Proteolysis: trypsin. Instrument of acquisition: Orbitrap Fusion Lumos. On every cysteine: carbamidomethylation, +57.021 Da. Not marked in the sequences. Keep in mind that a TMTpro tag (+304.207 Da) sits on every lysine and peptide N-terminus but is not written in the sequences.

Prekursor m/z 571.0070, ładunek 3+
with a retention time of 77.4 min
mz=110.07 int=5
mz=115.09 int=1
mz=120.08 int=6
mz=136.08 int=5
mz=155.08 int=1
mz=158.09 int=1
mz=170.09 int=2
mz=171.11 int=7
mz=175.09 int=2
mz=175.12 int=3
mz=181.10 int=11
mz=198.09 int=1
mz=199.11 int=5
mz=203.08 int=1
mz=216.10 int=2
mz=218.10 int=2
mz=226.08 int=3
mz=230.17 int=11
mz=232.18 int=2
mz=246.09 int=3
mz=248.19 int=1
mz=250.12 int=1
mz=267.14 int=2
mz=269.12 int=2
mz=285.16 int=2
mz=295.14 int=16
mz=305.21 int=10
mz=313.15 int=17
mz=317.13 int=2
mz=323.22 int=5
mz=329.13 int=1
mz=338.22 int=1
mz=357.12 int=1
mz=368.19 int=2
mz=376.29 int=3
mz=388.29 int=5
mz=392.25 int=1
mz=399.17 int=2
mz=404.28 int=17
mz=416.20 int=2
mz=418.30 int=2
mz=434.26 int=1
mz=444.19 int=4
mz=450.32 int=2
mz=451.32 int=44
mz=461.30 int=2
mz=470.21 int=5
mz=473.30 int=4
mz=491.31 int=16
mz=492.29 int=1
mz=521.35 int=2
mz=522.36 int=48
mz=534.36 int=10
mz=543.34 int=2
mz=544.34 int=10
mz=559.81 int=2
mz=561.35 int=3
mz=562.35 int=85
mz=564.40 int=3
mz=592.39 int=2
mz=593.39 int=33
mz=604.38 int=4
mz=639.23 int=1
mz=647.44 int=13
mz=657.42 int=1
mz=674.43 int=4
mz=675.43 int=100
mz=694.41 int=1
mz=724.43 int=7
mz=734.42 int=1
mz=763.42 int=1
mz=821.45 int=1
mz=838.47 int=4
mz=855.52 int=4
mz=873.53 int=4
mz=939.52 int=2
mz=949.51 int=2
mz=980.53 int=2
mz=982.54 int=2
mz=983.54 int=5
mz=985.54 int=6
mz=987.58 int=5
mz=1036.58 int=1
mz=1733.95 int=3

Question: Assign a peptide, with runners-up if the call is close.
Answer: VSAIPTNMAAK
Conf.: 0.99

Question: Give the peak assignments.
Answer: y1 +K at 451.32; y2 +A at 522.36; y3 +A at 593.39; y4 +M at 724.43; y5 +N at 838.47; y6 +T at 939.52; y7 +P at 1036.58; b1 +V at 404.28; b2 +S at 491.31; b3 +A at 562.35; b4 +I at 675.43; b6 +PT at 873.53; b7 +N at 987.58; y5-NH3 at 821.45; b2-H2O at 473.30; b3-H2O at 544.34; b4-H2O at 657.42; b6-H2O at 855.52; a1 at 376.29; a3 at 534.36; a4 at 647.44; int(PT-CO) at 171.11; int(MA-CO) at 175.09; int(PT-H2O) at 181.10; int(TN-H2O) at 198.09; int(PT) at 199.11; int(MA) at 203.08; int(TN) at 216.10; int(NM-CO) at 218.10; int(NM) at 246.09; int(PTN-H2O) at 295.14; int(PTN) at 313.15; int(NMA) at 317.13; int(PTNM) at 444.19; tag ion at 305.21